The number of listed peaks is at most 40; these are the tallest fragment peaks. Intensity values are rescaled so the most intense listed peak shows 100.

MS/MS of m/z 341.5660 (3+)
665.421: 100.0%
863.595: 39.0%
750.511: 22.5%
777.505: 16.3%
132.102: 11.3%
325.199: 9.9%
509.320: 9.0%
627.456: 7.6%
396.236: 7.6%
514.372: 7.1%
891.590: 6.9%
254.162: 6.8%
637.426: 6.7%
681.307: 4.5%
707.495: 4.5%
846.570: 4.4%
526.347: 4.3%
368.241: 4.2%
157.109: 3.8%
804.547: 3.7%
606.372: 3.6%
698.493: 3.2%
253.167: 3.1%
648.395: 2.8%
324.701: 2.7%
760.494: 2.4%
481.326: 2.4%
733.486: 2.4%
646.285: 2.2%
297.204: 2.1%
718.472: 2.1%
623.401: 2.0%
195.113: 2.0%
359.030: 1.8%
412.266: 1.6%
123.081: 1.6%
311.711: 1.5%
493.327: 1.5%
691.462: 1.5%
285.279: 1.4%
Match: RPAALRLLL (99%)
PTMs: none; Elemental formula: C47H87N15O10; Theoretical neutral mass: 1021.6760 Da; Error: +0.1 ppm; Bond coverage: 6 of 8; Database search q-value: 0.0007; Taxon: Homo sapiens; Observed mass: 1021.676 Da
Peak identities: y1 132.102 | b2 254.162 | a3 297.204 | b6-NH3^2+ 324.701 | b3 325.199 | a4 368.241 | b4 396.236 | internal AALR 412.266 | a5 481.326 | b5 509.320 | y4 514.372 | y5 627.456 | a6 637.426 | b6-NH3 648.395 | b6 665.421 | y6 698.493 | b7-H2O 760.494 | a8 863.595 | b8 891.590

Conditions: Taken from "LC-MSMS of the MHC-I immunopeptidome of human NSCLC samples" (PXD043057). Biological source: Homo sapiens. Sample details: material: lung tumor tissue; clinical group: non-small cell lung carcinoma; extract: MHC class I immunoprecipitation (W6/32), eluted peptides. Protease: none. Note that the instrument was orbitrap.